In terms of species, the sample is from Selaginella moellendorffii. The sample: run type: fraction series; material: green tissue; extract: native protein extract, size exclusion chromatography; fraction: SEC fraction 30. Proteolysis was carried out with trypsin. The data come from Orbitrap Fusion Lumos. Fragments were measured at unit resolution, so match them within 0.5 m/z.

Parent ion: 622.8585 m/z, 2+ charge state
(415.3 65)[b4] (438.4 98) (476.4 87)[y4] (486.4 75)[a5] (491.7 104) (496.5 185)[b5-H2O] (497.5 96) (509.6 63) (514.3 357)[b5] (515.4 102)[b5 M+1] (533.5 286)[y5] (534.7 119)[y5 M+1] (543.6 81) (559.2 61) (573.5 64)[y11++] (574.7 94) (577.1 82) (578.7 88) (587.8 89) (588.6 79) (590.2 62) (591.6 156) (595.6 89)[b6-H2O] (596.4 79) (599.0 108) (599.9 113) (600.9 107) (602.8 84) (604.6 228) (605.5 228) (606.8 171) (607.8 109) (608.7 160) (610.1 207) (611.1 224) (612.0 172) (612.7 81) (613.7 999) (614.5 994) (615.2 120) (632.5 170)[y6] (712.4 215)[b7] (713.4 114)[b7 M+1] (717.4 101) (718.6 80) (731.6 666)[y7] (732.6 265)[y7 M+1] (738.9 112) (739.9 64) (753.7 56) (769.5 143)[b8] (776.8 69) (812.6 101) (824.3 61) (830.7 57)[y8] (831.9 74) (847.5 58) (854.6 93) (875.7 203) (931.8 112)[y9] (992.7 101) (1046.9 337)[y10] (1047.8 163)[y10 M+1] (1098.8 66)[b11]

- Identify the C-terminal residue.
  The residue is lysine (K).

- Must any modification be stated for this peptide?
  Nope.

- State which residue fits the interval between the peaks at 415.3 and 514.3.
  Gap of 99.0 observed, consistent with residue mass 99.1 for valine (V).

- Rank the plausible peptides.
  VVDTVVVGEISK
Estimated confidence: confident, 99%